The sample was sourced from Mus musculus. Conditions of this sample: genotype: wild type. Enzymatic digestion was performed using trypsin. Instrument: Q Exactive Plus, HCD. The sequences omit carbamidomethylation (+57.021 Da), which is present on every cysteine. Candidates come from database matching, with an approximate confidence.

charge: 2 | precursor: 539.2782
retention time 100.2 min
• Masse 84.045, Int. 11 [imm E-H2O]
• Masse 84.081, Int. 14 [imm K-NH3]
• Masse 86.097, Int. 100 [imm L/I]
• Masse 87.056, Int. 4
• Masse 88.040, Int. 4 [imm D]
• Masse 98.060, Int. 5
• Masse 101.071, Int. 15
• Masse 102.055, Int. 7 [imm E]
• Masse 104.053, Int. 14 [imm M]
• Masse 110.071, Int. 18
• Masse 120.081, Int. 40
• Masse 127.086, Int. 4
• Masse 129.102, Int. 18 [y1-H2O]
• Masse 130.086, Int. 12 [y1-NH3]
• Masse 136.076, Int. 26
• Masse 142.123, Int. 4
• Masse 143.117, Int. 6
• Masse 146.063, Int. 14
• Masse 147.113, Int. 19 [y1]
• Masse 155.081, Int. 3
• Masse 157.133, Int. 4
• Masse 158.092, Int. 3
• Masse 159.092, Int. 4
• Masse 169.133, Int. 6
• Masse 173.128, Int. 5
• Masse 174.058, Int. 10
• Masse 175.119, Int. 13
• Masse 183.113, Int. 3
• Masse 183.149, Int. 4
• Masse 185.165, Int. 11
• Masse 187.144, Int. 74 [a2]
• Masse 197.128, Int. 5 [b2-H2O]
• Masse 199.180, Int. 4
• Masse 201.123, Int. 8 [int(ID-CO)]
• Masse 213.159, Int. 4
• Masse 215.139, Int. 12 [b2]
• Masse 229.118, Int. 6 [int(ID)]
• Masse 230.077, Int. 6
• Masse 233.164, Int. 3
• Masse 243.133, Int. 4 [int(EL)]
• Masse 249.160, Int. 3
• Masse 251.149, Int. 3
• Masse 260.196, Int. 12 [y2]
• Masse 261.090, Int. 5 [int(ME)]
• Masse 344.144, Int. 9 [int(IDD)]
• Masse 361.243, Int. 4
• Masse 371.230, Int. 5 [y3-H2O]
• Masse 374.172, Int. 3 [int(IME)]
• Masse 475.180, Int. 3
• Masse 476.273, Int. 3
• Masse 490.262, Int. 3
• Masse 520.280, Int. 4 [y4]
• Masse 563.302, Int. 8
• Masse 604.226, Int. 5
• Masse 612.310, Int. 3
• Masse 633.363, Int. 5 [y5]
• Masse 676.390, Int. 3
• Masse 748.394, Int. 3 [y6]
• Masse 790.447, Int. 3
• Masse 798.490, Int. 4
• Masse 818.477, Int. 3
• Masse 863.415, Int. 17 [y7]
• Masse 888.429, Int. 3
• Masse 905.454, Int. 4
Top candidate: TIDDIMELK (0.99)
Molecular formula: C46H80N10O17S | Calculated monoisotopic mass: 1076.5424 Da | Species: Mus musculus | Stretches of unproven order: T1-I2, M6-E7